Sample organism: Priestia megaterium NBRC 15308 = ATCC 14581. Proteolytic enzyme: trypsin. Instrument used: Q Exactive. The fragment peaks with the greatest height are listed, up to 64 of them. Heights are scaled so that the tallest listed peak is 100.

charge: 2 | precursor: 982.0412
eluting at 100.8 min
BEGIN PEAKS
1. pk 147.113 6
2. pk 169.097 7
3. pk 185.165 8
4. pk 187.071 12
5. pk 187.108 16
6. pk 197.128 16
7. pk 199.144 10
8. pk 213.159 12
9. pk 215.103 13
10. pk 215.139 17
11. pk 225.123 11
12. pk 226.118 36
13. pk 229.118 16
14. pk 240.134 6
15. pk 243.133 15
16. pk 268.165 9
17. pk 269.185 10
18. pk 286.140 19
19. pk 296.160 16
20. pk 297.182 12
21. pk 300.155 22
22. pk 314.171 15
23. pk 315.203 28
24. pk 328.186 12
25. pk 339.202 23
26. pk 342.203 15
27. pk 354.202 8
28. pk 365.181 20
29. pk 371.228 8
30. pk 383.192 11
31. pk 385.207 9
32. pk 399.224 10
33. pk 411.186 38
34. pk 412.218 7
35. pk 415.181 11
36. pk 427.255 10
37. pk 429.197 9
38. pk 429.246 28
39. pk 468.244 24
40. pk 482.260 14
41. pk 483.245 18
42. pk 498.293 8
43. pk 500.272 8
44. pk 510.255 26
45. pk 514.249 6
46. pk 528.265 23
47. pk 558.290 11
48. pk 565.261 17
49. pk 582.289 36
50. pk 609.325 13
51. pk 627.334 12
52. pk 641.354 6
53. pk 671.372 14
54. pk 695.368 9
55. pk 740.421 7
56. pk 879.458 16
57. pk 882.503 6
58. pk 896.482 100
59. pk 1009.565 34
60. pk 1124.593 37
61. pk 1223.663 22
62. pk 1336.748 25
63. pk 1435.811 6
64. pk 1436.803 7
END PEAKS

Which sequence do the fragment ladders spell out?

Given a precursor m/z of 982.0412 and a charge of 2+, the neutral mass equals 1962.068 Da.

y ladder as read from the C-terminus, with water plus a proton (19.018) as the base:
y1 147.113: +128.095 = K
y3 315.203: +168.090 = tentatively A + P, order unknown
y4 429.246: +114.043 = N
y5 558.290: +129.044 = E
y6 671.372: +113.082 = L/I
y8 896.482: +225.110 = tentatively P + Q, order unknown
y9 1009.565: +113.083 = L/I
y10 1124.593: +115.028 = D
y11 1223.663: +99.070 = V
y12 1336.748: +113.085 = L/I
y13 1435.811: +99.063 = V
What remains between the final y ion and the whole peptide (MH+)? 527.26 = a gap that this step does not resolve

b-ion series, N-terminus onward, starting at 1.007 (a proton):
b2 243.133: +242.126 = tentatively E + L/I, or K + N, order unknown
b3 314.171: +71.038 = A
b4 429.197: +115.026 = D
b5 528.265: +99.068 = V
b6 627.334: +99.069 = V
b7 740.421: +113.087 = L/I

These steps get as far as [242.126 Da]ADVVLVDL[225.110 Da]LEN[168.090 Da]K, leaving the gaps open. L = Leu or Ile.

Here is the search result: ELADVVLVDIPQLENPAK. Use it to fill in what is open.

242.126 Da is EL, whose residues add up to 242.127.
225.110 Da is PQ, whose residues add up to 225.111.
168.090 Da is PA, whose residues add up to 168.090.
The peptide's calculated mass is 1962.067 Da.

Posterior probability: 99%
Ion assignments: y8 = 896.48, b4-H2O = 411.19, y10 = 1124.59, int. PQ = 226.12, int. PQLEN = 582.29, y9 = 1009.57, y4 = 429.25, y3 = 315.20, b5-H2O = 510.26, y12 = 1336.75, int. PQLE = 468.24, b5 = 528.27, int. IPQ = 339.20, y11 = 1223.66, int. LAD = 300.16, int. ADV = 286.14, a2 = 215.14, y8-NH3 = 879.46, b3-H2O = 296.16, int. DV-CO = 187.11, int. DI = 229.12, b3 = 314.17, b2 = 243.13, y6 = 671.37, b6-H2O = 609.33, int. DV = 215.10, int. VL = 213.16, b6 = 627.33, int. AD = 187.07, int. LVD = 328.19, y5 = 558.29, b2-H2O = 225.12, int. DVVL = 427.26, int. VV = 199.14, int. LADV = 399.22, int. ADVV = 385.21, b4 = 429.20, a5 = 500.27, int. VL-CO = 185.17, b7 = 740.42, y4-NH3 = 412.22, y13 M+1 = 1436.80, int. PA = 169.10, y13 = 1435.81, y1 = 147.11